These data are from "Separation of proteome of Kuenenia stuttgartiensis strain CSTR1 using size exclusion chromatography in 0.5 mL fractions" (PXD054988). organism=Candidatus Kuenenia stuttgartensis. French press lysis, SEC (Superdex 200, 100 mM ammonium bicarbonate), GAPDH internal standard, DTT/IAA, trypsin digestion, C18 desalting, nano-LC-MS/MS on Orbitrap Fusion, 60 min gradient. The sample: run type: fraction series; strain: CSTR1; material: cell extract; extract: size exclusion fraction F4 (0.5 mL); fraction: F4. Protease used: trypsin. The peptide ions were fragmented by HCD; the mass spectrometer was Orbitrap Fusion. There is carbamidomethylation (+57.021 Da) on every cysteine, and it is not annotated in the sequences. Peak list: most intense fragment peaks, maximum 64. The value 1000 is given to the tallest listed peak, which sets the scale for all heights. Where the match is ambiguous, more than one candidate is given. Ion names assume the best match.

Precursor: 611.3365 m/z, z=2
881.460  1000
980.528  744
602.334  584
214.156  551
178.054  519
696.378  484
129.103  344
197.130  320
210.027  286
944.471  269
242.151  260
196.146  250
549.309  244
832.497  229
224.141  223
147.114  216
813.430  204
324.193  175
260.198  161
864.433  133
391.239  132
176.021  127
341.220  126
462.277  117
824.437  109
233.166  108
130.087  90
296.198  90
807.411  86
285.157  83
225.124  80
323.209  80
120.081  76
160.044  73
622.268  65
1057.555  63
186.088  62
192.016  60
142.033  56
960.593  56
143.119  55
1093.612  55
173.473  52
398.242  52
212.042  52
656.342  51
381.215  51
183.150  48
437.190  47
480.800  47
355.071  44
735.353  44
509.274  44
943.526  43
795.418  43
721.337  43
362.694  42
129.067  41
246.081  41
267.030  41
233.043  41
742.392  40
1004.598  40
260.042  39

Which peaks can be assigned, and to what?
147.114 [y1]; 260.198 [y2]; 391.239 [y3]; 462.277 [y4]; 549.309 [y5]; 696.378 [y6]; 824.437 [y7]; 881.460 [y8]; 980.528 [y9]; 1093.612 [y10]; 242.151 [b2]; 341.220 [b3]; 398.242 [b4]; 129.103 [y1-H2O]; 130.087 [y1-NH3]; 807.411 [y7-NH3]; 864.433 [y8-NH3]; 224.141 [b2-H2O]; 225.124 [b2-NH3]; 323.209 [b3-H2O]; 324.193 [b3-NH3]; 381.215 [b4-NH3]; 509.274 [b5-NH3]; 656.342 [b6-NH3]; 742.392 [b7-H2O]; 813.430 [b8-H2O]; 944.471 [b9-H2O]; 1057.555 [b10-H2O]; 214.156 [a2]; 602.334 [precursor-H2O++]; 186.088 [int(GQ)]; 285.157 [int(VGQ)]; 437.190 [int(FSAM)]; 120.081 [immonium F]

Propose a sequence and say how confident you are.
QLVGQFSAMIK
ID confidence: almost certain, 99%

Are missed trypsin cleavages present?
The peptide contains none.

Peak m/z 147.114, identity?
The identity of the m/z 147.114 peak is y1: the last residue (K), charge 1+.

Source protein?
Large ribosomal subunit protein uL6 (rplF, Q1Q161, Kuenenia stuttgartiensis), residues 144 to 154.

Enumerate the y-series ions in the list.
y1, y2, y3, y4, y5, y6, y7, y8, y9 and y10.